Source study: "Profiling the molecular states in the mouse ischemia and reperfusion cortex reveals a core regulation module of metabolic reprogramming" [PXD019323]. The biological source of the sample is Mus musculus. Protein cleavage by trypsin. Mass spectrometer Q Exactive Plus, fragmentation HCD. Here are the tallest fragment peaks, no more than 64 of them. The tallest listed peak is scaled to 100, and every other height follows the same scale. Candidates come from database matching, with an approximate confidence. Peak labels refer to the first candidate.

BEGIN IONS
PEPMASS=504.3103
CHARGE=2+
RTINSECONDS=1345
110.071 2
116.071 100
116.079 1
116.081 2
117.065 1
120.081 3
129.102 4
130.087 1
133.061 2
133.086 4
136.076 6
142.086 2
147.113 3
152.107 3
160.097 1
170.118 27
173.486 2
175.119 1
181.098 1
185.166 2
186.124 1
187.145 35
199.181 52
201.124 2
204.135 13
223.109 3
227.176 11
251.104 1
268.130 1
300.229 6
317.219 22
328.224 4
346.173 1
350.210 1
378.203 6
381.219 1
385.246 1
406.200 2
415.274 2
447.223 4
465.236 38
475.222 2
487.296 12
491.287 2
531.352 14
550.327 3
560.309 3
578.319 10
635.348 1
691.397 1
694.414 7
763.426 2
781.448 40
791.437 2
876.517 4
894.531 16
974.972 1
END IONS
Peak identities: 129.102 [y1-H2O], 130.087 [y1-NH3], 136.076 [immonium Y], 147.113 [y1], 186.124 [y2-H2O], 199.181 [a2], 204.135 [y2], 227.176 [b2], 317.219 [y3], 385.246 [internal-K(+86.04)IG], 447.223 [internal-SYK(+86.04)-H2O], 465.236 [internal-SYK(+86.04)], 491.287 [internal-YK(+86.04)I], 531.352 [y4], 578.319 [internal-LSYK(+86.04)], 694.414 [y5], 781.448 [y6], 876.517 [y7-H2O], 894.531 [y7]
Top candidate: ILSYK(+86.04)IGK
Estimated probability: 90%
Runners-up: nothing close
Backbone bonds with an ion: 7 of 7; Precursor neutral mass: 1006.606 Da; Residues the ladder does not order: none